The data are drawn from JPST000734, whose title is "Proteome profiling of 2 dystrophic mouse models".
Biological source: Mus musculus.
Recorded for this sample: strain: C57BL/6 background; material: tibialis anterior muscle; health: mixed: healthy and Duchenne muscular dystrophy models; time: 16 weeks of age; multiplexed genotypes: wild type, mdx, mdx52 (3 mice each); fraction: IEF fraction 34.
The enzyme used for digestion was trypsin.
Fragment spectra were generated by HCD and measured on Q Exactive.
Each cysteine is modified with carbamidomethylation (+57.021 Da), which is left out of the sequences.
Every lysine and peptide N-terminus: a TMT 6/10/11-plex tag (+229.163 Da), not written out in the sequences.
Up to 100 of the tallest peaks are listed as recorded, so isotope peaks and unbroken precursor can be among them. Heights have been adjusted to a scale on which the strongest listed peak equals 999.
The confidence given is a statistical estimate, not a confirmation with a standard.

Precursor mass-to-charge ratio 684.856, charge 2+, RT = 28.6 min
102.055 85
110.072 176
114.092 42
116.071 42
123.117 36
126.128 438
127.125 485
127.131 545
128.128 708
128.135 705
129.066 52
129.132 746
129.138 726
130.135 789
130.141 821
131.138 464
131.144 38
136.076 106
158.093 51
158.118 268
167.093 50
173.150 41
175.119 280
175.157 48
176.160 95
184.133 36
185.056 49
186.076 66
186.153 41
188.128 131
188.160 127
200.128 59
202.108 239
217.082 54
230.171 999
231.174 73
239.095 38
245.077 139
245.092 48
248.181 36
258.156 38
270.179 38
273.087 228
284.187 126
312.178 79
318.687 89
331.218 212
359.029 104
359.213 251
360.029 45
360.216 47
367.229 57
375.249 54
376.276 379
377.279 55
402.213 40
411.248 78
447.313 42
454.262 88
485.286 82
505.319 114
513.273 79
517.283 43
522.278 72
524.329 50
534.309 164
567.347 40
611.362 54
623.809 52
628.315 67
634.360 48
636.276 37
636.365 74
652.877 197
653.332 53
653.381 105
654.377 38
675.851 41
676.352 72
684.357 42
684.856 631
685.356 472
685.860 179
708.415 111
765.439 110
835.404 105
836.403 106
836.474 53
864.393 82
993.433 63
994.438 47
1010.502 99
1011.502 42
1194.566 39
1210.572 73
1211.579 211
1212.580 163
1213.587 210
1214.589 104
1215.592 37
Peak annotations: {"376.276": "y1 +K", "505.319": "y2 +E", "634.360": "y3 +E", "1010.502": "y6 +GTW[Dioxidation]", "359.213": "b1 +E", "517.283": "b3 +GT", "864.393": "b5 +W[Dioxidation]E", "993.433": "b6 +E", "835.404": "y4-NH3", "331.218": "a1", "836.403": "a5", "675.851": "prec-H2O^2", "684.856": "prec^2", "102.055": "imm. E", "230.171": "intact tag", "126.128": "reporter", "127.125": "reporter", "127.131": "reporter", "128.128": "reporter", "128.135": "reporter", "129.132": "reporter", "129.138": "reporter", "130.135": "reporter", "130.141": "reporter", "131.138": "reporter", "131.144": "reporter", "231.174": "intact tag iso1", "360.216": "b1 iso1", "377.279": "y1 iso1", "685.356": "prec^2 iso1", "685.860": "prec^2 iso2", "994.438": "b6 iso1", "1011.502": "y6 iso1"}
Proposed sequence: EGTW[Dioxidation]EEK
How sure: 0.90
PTMs: dioxidation on W4; Theoretical neutral mass: 1367.6975 Da; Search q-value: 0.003; From protein: GDP-fucose protein O-fucosyltransferase 2 (Pofut2, Q8VHI3); Residues: 149-155; Order taken from the database: G2-T3